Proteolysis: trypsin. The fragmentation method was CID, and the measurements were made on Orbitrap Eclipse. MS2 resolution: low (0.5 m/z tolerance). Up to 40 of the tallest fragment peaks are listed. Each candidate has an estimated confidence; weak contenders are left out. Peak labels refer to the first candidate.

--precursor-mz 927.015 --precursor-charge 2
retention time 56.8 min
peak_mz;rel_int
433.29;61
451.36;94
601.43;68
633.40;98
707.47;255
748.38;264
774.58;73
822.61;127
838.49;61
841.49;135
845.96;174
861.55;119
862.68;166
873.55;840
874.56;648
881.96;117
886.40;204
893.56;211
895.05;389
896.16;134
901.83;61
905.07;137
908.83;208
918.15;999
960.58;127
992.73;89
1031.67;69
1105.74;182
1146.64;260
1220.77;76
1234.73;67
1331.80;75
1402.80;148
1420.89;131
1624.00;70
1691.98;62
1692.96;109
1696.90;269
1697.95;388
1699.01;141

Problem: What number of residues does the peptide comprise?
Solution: A total of 12 residues.

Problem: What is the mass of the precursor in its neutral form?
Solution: In daltons, 1852.015, from (m/z − 1.00728) × 2.

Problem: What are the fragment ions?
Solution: 451.36 y1 +K(tmtpro), 707.47 y4 +ANA, 822.61 y5 +D, 893.56 y6 +A, 992.73 y7 +V, 1105.74 y8 +I, 1220.77 y9 +D, 1420.89 y11 +AE, 433.29 b1 +(tmtpro)-Q, 633.40 b3 +AE, 748.38 b4 +D, 861.55 b5 +I, 960.58 b6 +V, 1031.67 b7 +A, 1146.64 b8 +D, 1402.80 b11 +ANA, 918.15 p-H2O^2

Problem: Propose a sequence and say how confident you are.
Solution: (tmtpro)-QAEDIVADANAK(tmtpro)
Confidence: confident

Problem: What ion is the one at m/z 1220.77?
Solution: m/z 1220.77 is assigned as y9, that is, the last 9 residues (DIVADANAK), charge 1+.